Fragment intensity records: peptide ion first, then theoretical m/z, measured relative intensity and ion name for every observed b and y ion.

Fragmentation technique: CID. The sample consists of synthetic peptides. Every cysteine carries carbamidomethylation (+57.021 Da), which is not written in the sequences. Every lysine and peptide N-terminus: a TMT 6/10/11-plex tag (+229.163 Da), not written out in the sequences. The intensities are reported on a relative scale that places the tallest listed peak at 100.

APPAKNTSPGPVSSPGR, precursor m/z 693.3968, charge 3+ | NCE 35
301.21 | 31 [b1]
329.19 | 5 [y3]
398.26 | 2 [b2]
416.23 | 4 [y4]
427.23 | 2 [y9++]
462.31 | 8 [b5++]
470.75 | 1 [y10++]
503.26 | 6 [y5]
519.33 | 8 [b6++]
566.35 | 1 [b4]
569.85 | 18 [b7++]
602.33 | 2 [y6]
613.37 | 36 [b8++]
661.90 | 6 [b9++]
699.38 | 5 [y7]
738.93 | 1 [b11++]
756.40 | 9 [y8]
788.47 | 11 [b12++]
792.44 | 2 [y14++]
831.98 | 8 [b13++]
840.97 | 18 [y15++]
853.45 | 44 [y9]
875.50 | 11 [b14++]
889.49 | 100 [y16++]
923.61 | 1 [b5]
940.48 | 12 [y10]
952.54 | 11 [b16++]
1041.53 | 5 [y11]
1138.70 | 2 [b7]
1155.58 | 5 [y12]
1225.73 | 4 [b8]

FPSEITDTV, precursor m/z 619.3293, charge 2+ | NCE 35
219.13 | 2 [y2]
334.16 | 1 [y3]
377.24 | 3 [b1]
435.21 | 4 [y4]
548.29 | 3 [y5]
561.32 | 100 [b3]
690.37 | 2 [b4]
803.45 | 10 [b5]
861.42 | 2 [y8]
904.50 | 5 [b6]
1019.52 | 7 [b7]

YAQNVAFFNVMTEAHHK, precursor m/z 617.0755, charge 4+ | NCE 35
361.22 | 3 [y4++]
376.28 | 2 [y1]
393.23 | 3 [b1]
394.55 | 2 [y8+++]
425.74 | 1 [y5++]
464.27 | 5 [b2]
476.26 | 8 [y6++]
481.59 | 5 [y10+++]
513.33 | 3 [y2]
530.61 | 15 [y11+++]
541.78 | 31 [y7++]
554.29 | 16 [y12+++]
587.31 | 5 [y13+++]
591.32 | 13 [y8++]
592.33 | 12 [b3]
648.34 | 30 [y9++]
650.39 | 2 [y3]
706.37 | 34 [b4]
721.87 | 47 [y10++]
795.41 | 75 [y11++]
805.44 | 9 [b5]
830.93 | 100 [y12++]
876.48 | 15 [b6]
880.46 | 2 [y13++]
1023.55 | 3 [b7]

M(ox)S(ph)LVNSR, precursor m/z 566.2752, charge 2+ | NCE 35
175.12 | 8 [y1]
262.15 | 26 [y2]
376.19 | 68 [y3]
377.21 | 25 [b1]
378.18 | 3 [y6++]
475.26 | 33 [y4]
544.20 | 36 [b2]
588.35 | 100 [y5]
657.29 | 11 [b3]
755.34 | 11 [y6]
756.36 | 52 [b4]
870.40 | 25 [b5]
957.43 | 3 [b6]

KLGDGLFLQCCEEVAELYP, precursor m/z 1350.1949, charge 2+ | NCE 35
587.43 | 3 [b1]
700.51 | 1 [b2]
715.94 | 2 [b9++]
872.56 | 23 [b4]
875.97 | 1 [b11++]
940.49 | 3 [b12++]
1005.02 | 20 [b13++]
1042.67 | 2 [b6]
1054.55 | 31 [b14++]
1090.07 | 27 [b15++]
1109.48 | 1 [y9]
1154.59 | 83 [b16++]
1189.73 | 4 [b7]
1211.13 | 100 [b17++]
1292.66 | 89 [b18++]
1302.82 | 7 [b8]
1430.88 | 3 [b9]